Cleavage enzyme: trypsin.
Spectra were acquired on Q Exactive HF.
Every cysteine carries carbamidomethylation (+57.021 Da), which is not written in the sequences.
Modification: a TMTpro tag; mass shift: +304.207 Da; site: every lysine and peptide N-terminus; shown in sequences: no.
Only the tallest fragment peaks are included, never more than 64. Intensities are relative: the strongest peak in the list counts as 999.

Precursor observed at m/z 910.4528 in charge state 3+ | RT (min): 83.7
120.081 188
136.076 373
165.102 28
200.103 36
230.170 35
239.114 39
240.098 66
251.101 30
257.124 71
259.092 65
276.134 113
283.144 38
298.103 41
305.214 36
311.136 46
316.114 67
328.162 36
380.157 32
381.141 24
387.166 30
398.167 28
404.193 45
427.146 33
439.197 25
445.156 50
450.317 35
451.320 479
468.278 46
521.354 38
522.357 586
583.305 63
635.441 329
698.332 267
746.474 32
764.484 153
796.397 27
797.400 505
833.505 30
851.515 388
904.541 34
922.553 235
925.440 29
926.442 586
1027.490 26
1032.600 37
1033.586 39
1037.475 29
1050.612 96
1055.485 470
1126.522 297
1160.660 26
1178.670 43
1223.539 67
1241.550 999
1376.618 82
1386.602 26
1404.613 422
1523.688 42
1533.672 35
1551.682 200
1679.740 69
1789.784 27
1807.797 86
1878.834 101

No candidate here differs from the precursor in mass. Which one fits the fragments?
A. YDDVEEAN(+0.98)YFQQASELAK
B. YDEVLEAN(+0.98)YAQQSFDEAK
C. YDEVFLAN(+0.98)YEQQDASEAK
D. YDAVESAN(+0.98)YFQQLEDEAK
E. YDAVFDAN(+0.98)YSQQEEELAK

A, sequence YDDVEEAN(+0.98)YFQQASELAK.

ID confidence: 99%
Matched peaks: 451.320 is y1; 522.357 is y2; 635.441 is y3; 764.484 is y4; 851.515 is y5; 922.553 is y6; 1050.612 is y7; 1178.670 is y8; 468.278 is b1; 583.305 is b2; 698.332 is b3; 797.400 is b4; 926.442 is b5; 1055.485 is b6; 1126.522 is b7; 1241.550 is b8; 1404.613 is b9; 1551.682 is b10; 1679.740 is b11; 1807.797 is b12; 1878.834 is b13; 746.474 is y4-H2O; 833.505 is y5-H2O; 904.541 is y6-H2O; 1032.600 is y7-H2O; 1033.586 is y7-NH3; 1160.660 is y8-H2O; 1037.475 is b6-H2O; 1223.539 is b8-H2O; 1386.602 is b9-H2O; 1533.672 is b10-H2O; 1789.784 is b12-H2O; 1027.490 is a6; 1376.618 is a9; 1523.688 is a10; 200.103 is int(QA); 257.124 is int(QQ); 259.092 is int(EE); 276.134 is int(FQ); 283.144 is int(YF-CO); 298.103 is int(EAN(+0.98)-H2O); 311.136 is int(YF); 316.114 is int(EAN(+0.98)); 328.162 is int(QQA); 404.193 is int(FQQ); 439.197 is int(YFQ); 445.156 is int(EEAN(+0.98)); 120.081 is imm(F); 136.076 is imm(Y); 305.214 is tag ion